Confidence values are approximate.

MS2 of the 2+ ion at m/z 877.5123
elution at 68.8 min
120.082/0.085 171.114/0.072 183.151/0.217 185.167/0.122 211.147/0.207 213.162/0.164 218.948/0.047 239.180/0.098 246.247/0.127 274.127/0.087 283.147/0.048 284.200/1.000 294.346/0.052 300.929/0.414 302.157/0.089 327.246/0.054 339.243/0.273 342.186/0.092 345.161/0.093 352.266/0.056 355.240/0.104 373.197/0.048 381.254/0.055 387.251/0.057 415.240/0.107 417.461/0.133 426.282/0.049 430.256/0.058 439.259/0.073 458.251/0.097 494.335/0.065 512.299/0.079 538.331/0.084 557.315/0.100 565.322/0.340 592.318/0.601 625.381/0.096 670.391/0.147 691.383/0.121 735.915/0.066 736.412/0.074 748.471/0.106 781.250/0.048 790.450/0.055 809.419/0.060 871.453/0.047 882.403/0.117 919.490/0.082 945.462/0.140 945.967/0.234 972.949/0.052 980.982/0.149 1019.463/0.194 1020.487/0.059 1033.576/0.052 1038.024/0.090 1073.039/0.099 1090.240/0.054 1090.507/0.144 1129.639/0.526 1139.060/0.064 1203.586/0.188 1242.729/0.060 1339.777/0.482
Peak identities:
592.318: y6
691.383: y7 +V
790.450: y8 +V
919.490: y9 +E
1129.639: y11 +PL
565.322: y11²⁺
1242.729: y12 +L
1339.777: y13 +P
670.391: y13²⁺
735.915: y14²⁺ +M
171.114: b2 +LG
284.200: b3 +L
415.240: b4 +M
512.299: b5 +P
625.381: b6 +L
183.151: int(PL-CO)
211.147: int(PL)
302.157: int(GLM)
342.186: int(LMP)
439.259: int(PLEV)
538.331: int(PLEVV)
120.082: imm(F)
736.412: y14²⁺ isotope
Suggested sequence: LGLMPLPLEVVPFGSGK
P(correct): 0.99
Elemental formula: C83H136N18O21S | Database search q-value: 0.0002 | Neutral mass: 1753.010 Da
Probable second peptide in the scan: IVAAMALAGSENSLVLAHAAYDETGR/3 at m/z 877.46, with b2 213.162, b4 355.240, b6 557.315, y8 882.403, y9 1019.463, y10 1090.507, y11 1203.586

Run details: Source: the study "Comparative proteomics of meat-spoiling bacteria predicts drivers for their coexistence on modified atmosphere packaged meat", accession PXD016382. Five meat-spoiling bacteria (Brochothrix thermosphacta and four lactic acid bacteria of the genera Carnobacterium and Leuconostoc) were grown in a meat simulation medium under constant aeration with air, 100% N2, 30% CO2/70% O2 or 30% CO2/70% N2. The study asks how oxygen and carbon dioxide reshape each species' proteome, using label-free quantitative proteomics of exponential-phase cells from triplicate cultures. Conditions of this sample: material: bacterial cells; medium: meat simulation medium; time: exponential growth phase. Proteins were subjected to digestion with trypsin. Measured on Q Exactive HF-X (HCD).